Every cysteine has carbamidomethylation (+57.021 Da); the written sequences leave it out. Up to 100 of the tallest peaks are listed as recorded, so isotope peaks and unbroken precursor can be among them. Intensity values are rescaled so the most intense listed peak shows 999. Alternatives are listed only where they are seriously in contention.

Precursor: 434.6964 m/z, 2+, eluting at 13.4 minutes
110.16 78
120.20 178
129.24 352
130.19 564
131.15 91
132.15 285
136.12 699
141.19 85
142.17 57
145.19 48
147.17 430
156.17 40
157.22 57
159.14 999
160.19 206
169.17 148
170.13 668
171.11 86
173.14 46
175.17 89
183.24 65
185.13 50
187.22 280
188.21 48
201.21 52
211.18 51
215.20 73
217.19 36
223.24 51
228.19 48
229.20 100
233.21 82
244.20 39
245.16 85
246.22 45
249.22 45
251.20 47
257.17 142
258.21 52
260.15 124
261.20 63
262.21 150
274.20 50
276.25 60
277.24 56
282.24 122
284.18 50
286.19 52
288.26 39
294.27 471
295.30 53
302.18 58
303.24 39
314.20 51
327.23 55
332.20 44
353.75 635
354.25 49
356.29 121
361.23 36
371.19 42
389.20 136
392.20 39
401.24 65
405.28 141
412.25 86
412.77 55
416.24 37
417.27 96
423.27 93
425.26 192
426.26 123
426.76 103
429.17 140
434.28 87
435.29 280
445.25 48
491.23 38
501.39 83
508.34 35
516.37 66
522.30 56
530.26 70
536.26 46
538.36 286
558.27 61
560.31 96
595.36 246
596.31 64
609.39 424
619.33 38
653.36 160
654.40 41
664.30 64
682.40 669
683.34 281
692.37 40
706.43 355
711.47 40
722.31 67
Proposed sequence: WSGDEFK
Est. probability: 99%
Modified residues: none
Monoisotopic mass: 867.3763 Da
Precursor error: +2.3 ppm
Share of listed intensity explained: 28%
Cleavages seen: 6 of 6
Source protein: Uncharacterized protein (Nmar_0302, A9A414)
Protein positions: 24-30
Neutral mass: 867.378 Da
Residues the ladder does not order: none
Annotated peaks: 120.20 (imm F) | 129.24 (y_1-H2O) | 130.19 (y_1-NH3) | 147.17 (y_1) | 274.20 (b_2) | 276.25 (y_2-H2O) | 294.27 (y_2) | 405.28 (y_3-H2O) | 423.27 (y_3) | 538.36 (y_4) | 595.36 (y_5) | 596.31 (y_5 iso1) | 682.40 (y_6) | 683.34 (y_6 iso1) | 722.31 (b_6)

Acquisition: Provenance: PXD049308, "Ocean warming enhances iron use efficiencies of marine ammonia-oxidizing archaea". Sample source (organism): Nitrosopumilus maritimus SCM1. Experimental condition: strain: SCM1; material: whole cells; medium: trace metal clean medium with 1 mM ammonia. The protease here was trypsin. Which instrument? Orbitrap Fusion. Fragment tolerance: 0.5 m/z.